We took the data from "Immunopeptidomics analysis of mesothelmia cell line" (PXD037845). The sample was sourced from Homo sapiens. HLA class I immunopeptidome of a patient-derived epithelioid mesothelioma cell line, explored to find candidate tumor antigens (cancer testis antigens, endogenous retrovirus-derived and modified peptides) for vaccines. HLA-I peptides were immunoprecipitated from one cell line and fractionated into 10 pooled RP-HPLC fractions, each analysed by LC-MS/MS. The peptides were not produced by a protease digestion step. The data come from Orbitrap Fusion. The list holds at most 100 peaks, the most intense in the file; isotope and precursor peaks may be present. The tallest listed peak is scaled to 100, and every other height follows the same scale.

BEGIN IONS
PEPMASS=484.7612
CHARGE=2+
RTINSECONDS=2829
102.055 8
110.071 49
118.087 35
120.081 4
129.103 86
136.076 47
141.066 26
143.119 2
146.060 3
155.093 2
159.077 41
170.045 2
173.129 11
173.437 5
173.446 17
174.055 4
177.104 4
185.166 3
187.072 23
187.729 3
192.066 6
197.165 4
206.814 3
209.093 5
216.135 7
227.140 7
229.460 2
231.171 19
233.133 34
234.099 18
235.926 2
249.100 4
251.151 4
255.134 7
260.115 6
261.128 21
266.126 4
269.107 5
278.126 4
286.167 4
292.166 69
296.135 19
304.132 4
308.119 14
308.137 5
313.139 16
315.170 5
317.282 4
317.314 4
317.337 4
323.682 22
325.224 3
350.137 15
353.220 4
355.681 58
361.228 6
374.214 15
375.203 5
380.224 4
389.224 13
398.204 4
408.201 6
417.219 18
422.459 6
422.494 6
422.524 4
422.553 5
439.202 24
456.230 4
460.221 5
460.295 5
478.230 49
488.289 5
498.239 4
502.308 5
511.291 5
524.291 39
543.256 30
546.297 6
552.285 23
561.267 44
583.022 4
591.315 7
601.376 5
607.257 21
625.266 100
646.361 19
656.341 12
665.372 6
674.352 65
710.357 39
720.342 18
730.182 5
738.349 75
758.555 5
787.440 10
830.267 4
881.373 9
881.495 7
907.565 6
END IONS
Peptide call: GEYKM(ox)ILV [99%]
Modifications: oxidation on M5
Formula: C44H73N9O13S
Monoisotopic mass: 967.5049 Da
Precursor error: +3.1 ppm
Explained intensity: 47%
Bond coverage: 6 of 7
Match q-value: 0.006
Protein match: Peptidyl-tRNA hydrolase 2, mitochondrial (PTRH2, Q9Y3E5)
Position in protein: 63-70
Protein's organism: Homo sapiens
Neutral mass: 967.508 Da
Residues the ladder does not order: G1-E2
Marked peaks: imm E = 102.055, y1 = 118.087, imm Y = 136.076, a2 = 159.077, b2 = 187.072, y2 = 231.171, b5-H2O++ = 304.132, b5++ = 313.139, b3 = 350.137, int M(ox)IL = 374.214, int KM(ox)I = 389.224, b7-H2O++ = 417.219, int YKM(ox) = 439.202, b4-H2O = 460.221, b4 = 478.230, int KM(ox)IL = 502.308, int YKM(ox)I = 552.285, b5-CH4SO = 561.267, b5-H2O = 607.257, b5 = 625.266, b6-CH4SO = 674.352, a6 = 710.357, b6-H2O = 720.342, b6 = 738.349, b7-CH4SO = 787.440